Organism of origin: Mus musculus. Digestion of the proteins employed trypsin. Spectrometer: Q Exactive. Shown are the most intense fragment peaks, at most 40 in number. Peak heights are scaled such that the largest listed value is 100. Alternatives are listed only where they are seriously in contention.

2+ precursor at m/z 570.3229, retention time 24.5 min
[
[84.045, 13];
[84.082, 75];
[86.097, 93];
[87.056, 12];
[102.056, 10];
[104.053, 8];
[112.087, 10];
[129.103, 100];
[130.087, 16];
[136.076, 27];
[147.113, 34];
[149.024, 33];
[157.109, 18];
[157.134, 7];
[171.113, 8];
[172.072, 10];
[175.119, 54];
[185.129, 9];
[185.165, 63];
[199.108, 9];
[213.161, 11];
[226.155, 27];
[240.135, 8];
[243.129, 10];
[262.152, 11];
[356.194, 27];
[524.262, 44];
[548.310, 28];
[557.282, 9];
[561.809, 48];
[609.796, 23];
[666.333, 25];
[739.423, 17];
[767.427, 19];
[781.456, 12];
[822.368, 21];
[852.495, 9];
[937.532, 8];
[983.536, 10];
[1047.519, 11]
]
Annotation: 175.12: y1 +R, 781.46: y7, 852.50: y8 +A, 983.54: y9 +M, 557.28: b5, 767.43: b7 +PI, 157.11: y1-H2O, 356.19: y3-NH3, 561.81: parent-NH3++, 86.10: immonium L/I, 104.05: immonium M, 112.09: immonium R-NH3
Candidates:
1. RMAPTPIPTR (99%)
Molecular formula: C49H86N16O13S; Monoisotopic mass: 1138.6281 Da; Precursor error: +2.8 ppm; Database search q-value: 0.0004; Order not fixed by the main ion series: P4-T5, P6-I7, P8-T9